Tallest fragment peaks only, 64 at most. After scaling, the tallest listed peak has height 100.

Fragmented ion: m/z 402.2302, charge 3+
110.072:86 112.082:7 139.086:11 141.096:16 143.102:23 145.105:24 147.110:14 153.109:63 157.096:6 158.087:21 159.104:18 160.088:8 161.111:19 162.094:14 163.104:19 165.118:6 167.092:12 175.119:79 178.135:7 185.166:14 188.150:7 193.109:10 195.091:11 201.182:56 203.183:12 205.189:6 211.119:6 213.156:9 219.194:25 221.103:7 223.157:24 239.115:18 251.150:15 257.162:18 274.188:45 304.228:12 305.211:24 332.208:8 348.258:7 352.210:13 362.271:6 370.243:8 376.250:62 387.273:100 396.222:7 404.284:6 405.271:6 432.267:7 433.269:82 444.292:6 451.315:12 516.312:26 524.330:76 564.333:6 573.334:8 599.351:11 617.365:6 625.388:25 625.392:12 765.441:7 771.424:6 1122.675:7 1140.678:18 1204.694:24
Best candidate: (+304.21)-AGM(+15.99)THIVR (99%)
Modified residues: an iTRAQ 8-plex tag on the N-terminus and oxidation on M3
Chemical formula: C44[13C]7H89N16[15N]O14S
Precursor error: -1.1 ppm
Matched intensity: 55%
Bonds covered: 7 of 7
Protein: Large ribosomal subunit protein uL3 (RPL3, P39023)
Organism: Homo sapiens
Neutral mass: 1203.669 Da
Identified fragments: 110.072 -> immonium H | 175.119 -> y1 | 211.119 -> int TH-28 | 221.103 -> int TH-18 | 223.157 -> int HI-28 | 239.115 -> int TH | 251.150 -> int HI | 257.162 -> y2-17 | 274.188 -> y2 | 305.211 -> cleaved tag | 348.258 -> a1 | 370.243 -> y3-17 | 376.250 -> b1 | 387.273 -> y3 | 396.222 -> precursor-18^3 | 405.271 -> a2 | 433.269 -> b2 | 516.312 -> b3-64 | 524.330 -> y4 | 625.388 -> y5 | 765.441 -> y7-64

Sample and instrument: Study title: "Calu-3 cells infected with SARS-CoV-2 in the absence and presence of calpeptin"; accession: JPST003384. Source species: Homo sapiens. The sample: strain: Calu-3; material: cells. Proteolysis was carried out with trypsin. Instrument of acquisition: TripleTOF 5600.